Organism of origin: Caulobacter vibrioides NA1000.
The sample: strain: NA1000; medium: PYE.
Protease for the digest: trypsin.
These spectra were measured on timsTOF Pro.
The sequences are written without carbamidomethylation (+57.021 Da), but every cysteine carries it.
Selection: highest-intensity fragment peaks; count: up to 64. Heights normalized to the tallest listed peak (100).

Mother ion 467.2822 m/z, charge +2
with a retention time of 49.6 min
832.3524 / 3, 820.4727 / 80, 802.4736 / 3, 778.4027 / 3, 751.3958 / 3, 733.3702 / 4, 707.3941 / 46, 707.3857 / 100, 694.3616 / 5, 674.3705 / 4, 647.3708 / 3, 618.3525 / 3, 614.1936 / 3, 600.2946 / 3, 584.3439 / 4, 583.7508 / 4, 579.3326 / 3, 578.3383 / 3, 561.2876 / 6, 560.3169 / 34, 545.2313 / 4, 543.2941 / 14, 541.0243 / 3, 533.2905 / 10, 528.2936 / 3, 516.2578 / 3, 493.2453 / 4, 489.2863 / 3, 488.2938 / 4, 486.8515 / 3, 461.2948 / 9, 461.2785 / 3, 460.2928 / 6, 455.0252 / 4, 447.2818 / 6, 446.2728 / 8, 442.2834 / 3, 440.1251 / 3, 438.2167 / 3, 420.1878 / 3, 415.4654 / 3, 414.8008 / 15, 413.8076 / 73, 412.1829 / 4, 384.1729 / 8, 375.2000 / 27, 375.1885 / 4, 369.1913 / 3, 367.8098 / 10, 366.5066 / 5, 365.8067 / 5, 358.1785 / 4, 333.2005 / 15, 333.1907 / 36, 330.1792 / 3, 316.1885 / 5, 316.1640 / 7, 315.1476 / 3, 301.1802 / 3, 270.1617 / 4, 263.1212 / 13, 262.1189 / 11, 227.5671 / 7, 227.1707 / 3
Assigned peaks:
y2 333.19
y3 446.27
y4 560.32
y5 707.39
y6 820.47
b4 488.29
y2-NH3 316.16
y4-NH3 543.29
b5-NH3 584.34
a4 460.29
int. FN 262.12
int. LFN 375.20
Top candidate: LLFNIWK
How sure: 99%
Competing matches: nothing close
PTMs: none
Molecular formula: C48H72N10O9
Calculated mass: 932.5484 Da
Matched intensity: 48%
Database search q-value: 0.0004
From protein: M14 peptidase-family protein (CCNA_01036, A0A0H3C6B8)
Observed mass: 932.550 Da
Residues the ladder does not order: W6-K7